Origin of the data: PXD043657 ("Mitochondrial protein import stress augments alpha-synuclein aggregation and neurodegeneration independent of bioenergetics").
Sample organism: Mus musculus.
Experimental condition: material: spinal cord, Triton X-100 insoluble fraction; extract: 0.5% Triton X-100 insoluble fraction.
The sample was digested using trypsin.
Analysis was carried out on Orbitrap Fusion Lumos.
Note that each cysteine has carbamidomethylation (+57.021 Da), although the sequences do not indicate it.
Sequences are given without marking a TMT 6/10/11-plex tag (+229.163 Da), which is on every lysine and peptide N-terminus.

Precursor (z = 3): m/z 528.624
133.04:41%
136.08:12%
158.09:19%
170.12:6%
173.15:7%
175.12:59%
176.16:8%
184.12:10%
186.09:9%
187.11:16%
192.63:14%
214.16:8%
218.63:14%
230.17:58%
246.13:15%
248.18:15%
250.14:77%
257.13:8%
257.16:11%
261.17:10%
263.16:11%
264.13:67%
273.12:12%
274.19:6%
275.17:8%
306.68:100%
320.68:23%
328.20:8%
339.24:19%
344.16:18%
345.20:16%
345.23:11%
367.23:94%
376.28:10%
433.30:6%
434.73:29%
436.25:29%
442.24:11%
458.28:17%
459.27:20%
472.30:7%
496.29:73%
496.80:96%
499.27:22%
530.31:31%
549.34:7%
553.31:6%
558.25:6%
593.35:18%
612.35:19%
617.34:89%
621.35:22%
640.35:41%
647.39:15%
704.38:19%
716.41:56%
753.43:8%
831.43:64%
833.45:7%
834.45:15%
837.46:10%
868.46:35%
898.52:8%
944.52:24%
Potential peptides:
* HCILDVSANAVR - 99%
Modifications: only the fixed ones
Elemental formula: C64[13C]4H115N20[15N]O20S
Source protein: Disks large homolog 4 (Dlg4, Q62108)
Taxon: Mus musculus
Neutral mass: 1582.850 Da
Residues the ladder does not order: none
Marked peaks: 175.12 -> y1, 274.19 -> y2, 345.23 -> y3, 459.27 -> y4, 530.31 -> y5, 617.34 -> y6, 716.41 -> y7, 831.43 -> y8, 944.52 -> y9, 367.23 -> b1, 184.12 -> b1^2, 264.13 -> b2^2, 640.35 -> b3, 320.68 -> b3^2, 753.43 -> b4, 868.46 -> b5, 434.73 -> b5^2, 158.09 -> y1-NH3, 257.16 -> y2-NH3, 328.20 -> y3-NH3, 442.24 -> y4-NH3, 339.24 -> a1, 499.27 -> a2, 612.35 -> a3, 186.09 -> AN internal, 187.11 -> VS internal, 257.13 -> ANA internal, 273.12 -> SAN internal, 344.16 -> SANA internal, 133.04 -> imm(C(cam)), 230.17 -> whole tag